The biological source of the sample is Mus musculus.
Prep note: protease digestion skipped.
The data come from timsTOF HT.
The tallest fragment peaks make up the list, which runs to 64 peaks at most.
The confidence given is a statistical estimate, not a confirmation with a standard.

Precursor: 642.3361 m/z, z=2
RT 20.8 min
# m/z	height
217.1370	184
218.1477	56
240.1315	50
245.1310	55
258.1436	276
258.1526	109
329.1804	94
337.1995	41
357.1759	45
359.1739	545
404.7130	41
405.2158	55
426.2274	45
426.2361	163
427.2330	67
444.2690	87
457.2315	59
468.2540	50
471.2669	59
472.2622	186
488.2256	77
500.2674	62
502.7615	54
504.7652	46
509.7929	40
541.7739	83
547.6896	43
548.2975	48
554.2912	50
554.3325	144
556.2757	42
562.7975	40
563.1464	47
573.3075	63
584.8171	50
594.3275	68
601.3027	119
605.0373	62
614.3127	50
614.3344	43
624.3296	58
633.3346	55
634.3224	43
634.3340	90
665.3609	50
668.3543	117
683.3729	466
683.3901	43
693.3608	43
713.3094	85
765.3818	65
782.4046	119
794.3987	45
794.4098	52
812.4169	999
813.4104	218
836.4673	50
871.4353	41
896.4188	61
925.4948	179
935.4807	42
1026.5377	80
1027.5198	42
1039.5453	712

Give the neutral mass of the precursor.
1282.658 Da, found by subtracting 1.00728 from the m/z and multiplying the difference by 2.

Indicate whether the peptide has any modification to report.
The answer is no.

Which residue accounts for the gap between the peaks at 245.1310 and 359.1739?
A gap of 114.0429 fits asparagine (N), residue mass 114.0429.

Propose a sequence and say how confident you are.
{"LMNLEEKPAPAA": 0.99}

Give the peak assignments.
812.42 y8, 1039.55 y10, 359.17 b3, 683.37 y7, 258.14 y3, 472.26 b4, 217.14 a2, 925.49 y9, 426.24 y5, 554.33 y6, 601.30 b5, 329.18 y4, 713.31 b6-NH3, 1026.54 b9, 573.31 a5, 245.13 b2, 633.33 precursor-H2O²⁺, 794.41 y8-H2O, 665.36 y7-H2O, 504.77 b9-H2O²⁺, 357.18 int. NLE

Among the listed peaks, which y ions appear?
y3, y4, y5, y6, y7, y8, y9 and y10.

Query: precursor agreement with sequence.
Theoretical m/z = 642.3368, thus error = -1.1 ppm.

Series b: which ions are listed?
b2, b3, b4, b5 and b9.

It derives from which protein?
Apolipoprotein A-II (Apoa2, P09813), residues 90 to 101.